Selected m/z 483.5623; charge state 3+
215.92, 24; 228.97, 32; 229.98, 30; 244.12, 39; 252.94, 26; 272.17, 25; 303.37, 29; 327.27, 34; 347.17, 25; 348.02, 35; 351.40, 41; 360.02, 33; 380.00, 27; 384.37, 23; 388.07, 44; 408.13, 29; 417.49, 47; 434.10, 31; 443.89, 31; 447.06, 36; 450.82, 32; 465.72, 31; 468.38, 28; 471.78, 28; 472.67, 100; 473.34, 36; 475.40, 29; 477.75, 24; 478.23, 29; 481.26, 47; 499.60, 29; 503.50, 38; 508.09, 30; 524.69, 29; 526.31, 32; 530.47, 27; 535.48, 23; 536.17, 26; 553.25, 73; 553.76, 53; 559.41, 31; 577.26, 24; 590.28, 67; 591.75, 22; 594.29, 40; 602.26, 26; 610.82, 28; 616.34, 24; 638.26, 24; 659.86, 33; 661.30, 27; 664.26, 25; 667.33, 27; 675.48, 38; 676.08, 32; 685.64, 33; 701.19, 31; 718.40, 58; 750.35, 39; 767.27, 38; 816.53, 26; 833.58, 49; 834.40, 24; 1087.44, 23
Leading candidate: GGNDGSQDQSSLKR [almost certain, 99%]
Modifications: none
Formula: C55H93N21O25
Calculated mass: 1447.6651 Da
Precursor mass error: -0.1 ppm
Explained intensity: 27%
Backbone bonds with an ion: 10 of 13
Neutral mass: 1447.665 Da
Order not fixed by the main ion series: G1-N3, S11-L12
Fragment ions: 553.25 [y(10)^2] | 590.28 [y(5)] | 718.40 [y(6)] | 833.58 [y(7)] | 481.26 [y(8)^2] | 417.49 [y(7)^2] | 503.50 [y(4)] | 228.97 [b(3)] | 524.69 [y(9)^2] | 303.37 [y(2)] | 610.82 [y(11)^2] | 477.75 [p-18^3] | 638.26 [b(13)^2] | 834.40 [y(7) iso1] | 616.34 [b(7)]

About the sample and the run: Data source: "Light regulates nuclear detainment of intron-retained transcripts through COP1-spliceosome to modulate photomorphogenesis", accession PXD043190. In terms of species, the sample is from Arabidopsis thaliana. Experimental condition: genotype: DCS5 overexpression (YFP tag); treatment: immunoprecipitation bait DCS5 (YFP tag). The proteins had been digested by trypsin. Mass spectrometer: Orbitrap Fusion. Fragmentation method: HCD. Fragment tolerance: 0.5 m/z.